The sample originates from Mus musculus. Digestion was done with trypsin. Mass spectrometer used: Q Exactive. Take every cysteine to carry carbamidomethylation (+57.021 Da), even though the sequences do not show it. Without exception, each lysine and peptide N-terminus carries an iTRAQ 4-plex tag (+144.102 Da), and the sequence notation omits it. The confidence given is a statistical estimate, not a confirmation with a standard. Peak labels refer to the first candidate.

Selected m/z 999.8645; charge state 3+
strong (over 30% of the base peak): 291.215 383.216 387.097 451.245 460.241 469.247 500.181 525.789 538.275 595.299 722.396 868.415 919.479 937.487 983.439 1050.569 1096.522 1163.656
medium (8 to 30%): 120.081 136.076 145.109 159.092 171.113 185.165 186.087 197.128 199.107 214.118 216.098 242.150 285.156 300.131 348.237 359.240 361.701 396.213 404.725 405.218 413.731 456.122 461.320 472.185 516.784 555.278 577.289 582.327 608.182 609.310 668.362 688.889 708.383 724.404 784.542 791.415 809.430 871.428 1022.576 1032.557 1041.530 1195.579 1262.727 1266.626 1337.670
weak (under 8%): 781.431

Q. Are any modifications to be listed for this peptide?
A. None to report.

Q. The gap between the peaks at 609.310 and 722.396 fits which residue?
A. The observed gap, 113.086, agrees with the residue mass of leucine or isoleucine (L/I), 113.084.

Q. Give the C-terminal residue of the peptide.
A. The residue is lysine (K).

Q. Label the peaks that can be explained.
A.
145.109 whole tag
171.113 int(VA)
186.087 int(NA)
199.107 int(TP)
214.118 int(VN)
216.098 int(SQ)
242.150 int(QL)
285.156 int(VNA)
291.215 y1+
300.131 int(NAGG)
361.701 b5++
383.216 b2+
396.213 b6-H2O++
405.218 b6++
451.245 y2+
460.241 b7-H2O++
469.247 b7++
516.784 b8-H2O++
525.789 b8++
538.275 y3+
555.278 int(PELSQ)
577.289 y4-H2O+
582.327 b9++
595.299 y4+
609.310 b4+
668.362 int(PELSQL)
688.889 b11++
708.383 y5+
722.396 b5+
724.404 b12++
781.431 b14++
791.415 b6-H2O+
809.430 b6+
868.415 y6+
919.479 b7-H2O+
937.487 b7+
983.439 y7+
1022.576 a8+
1032.557 b8-H2O+
1050.569 b8+
1096.522 y8+
1163.656 b9+
1262.727 b10+
1266.626 y10+
1337.670 y11+

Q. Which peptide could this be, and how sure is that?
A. HTPELSQLIVNAGGVAAVIDCIGSCK
Probability: 0.99

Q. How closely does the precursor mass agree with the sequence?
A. The calculated m/z equals 999.8628; accordingly, the error equals +1.7 ppm.

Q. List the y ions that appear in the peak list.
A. y1, y2, y3, y4, y5, y6, y7, y8, y10 and y11.

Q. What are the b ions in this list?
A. b2, b4, b5, b6, b7, b8, b9, b10, b11, b12 and b14.